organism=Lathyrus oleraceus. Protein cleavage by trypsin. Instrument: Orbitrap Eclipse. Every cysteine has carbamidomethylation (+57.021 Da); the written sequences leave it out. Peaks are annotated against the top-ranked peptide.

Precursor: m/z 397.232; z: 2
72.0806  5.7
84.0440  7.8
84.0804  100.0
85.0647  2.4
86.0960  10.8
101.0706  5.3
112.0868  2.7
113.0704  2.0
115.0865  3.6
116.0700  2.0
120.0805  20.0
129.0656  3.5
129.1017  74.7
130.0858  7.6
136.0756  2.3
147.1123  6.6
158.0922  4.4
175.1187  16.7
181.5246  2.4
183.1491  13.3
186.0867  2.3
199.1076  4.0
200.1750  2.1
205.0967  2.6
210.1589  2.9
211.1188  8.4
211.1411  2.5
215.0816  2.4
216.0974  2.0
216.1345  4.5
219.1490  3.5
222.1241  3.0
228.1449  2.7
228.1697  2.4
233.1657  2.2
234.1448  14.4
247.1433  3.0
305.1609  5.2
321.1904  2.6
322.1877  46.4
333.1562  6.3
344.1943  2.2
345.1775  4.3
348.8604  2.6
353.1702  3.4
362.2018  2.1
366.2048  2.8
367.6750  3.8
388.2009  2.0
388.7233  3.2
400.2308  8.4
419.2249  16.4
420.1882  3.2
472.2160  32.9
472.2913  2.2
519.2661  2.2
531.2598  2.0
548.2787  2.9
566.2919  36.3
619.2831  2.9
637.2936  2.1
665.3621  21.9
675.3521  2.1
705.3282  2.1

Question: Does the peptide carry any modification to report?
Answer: Modifications to report: none.

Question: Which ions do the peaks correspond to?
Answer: 72.0806 immonium V, 84.0440 immonium Q-NH3, 84.0804 immonium K-NH3, 101.0706 immonium Q, 120.0805 immonium F, 129.1017 y1-H2O, 130.0858 y1-NH3, 147.1123 y1, 200.1750 a2, 210.1589 b2-H2O, 211.1411 b2-NH3, 216.1345 y2-H2O, 228.1697 b2, 234.1448 y2, 333.1562 int. FGQ, 344.1943 y3-H2O, 345.1775 y3-NH3, 362.2018 y3, 388.7233 precursor-NH3^2, 419.2249 y4, 420.1882 int. FGQS, 548.2787 y5-H2O, 566.2919 y5, 665.3621 y6

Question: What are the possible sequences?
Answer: KVFGQSK
Probability correct: 0.99

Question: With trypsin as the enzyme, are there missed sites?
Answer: Missed cleavages: 1; C-terminal to K1.

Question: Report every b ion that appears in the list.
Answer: b2.

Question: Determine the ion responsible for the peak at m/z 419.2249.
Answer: The peak at m/z 419.2249 is assigned to y4, which represents the last 4 residues (GQSK), charge 1+.